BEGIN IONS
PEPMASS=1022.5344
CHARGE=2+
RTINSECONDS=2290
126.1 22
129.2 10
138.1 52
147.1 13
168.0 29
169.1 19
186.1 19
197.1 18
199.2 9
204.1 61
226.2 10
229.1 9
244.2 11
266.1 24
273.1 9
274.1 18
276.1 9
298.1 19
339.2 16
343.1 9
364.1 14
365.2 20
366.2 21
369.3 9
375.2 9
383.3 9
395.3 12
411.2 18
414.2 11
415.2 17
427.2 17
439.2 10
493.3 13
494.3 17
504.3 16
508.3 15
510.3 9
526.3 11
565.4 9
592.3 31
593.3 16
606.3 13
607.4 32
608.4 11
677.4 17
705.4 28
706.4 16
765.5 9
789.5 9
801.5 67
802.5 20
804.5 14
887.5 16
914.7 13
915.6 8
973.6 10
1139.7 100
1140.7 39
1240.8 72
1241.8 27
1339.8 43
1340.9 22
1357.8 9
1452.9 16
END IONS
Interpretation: VPS(+79.97)VEIVTPQLPTVEVEK, 98%
Modifications: phosphorylation on S3
Elemental formula: C89H151N20O32P
Precursor error: +0.1 ppm
Matched intensity: 54%
Bond coverage: 12 of 17
Source protein: Periaxin (Prx, O55103)
Protein's organism: Mus musculus
Observed mass: 2043.054 Da
Explained peaks:
129.2 y1-H2O
147.1 y1
197.1 b2
276.1 y2
364.1 b3
375.2 y3
494.3 b5-H3PO4
504.3 y4
592.3 b5
593.3 b5 M+1
607.4 b6-H3PO4
608.4 b6-H3PO4 M+1
677.4 a6
705.4 b6
801.5 y7
802.5 y7 M+1
804.5 b7
887.5 b8-H2O
914.7 y8
915.6 y8 M+1
1139.7 y10
1140.7 y10 M+1
1240.8 y11
1241.8 y11 M+1
1339.8 y12
1340.9 y12 M+1
1452.9 y13

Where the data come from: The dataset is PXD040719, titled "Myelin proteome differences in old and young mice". Sample origin: Mus musculus. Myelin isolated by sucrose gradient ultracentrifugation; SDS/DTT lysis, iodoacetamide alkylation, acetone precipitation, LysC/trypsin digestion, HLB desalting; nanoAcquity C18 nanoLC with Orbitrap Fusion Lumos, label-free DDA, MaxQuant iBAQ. Recorded for this sample: strain: C57BL/6J; material: sciatic nerve myelin fraction (pooled nerves); extract: myelin isolated by sucrose gradient ultracentrifugation. Proteins were digested with trypsin. How were the spectra acquired? On Orbitrap Fusion Lumos, using HCD. MS2 resolution: low (0.5 m/z tolerance).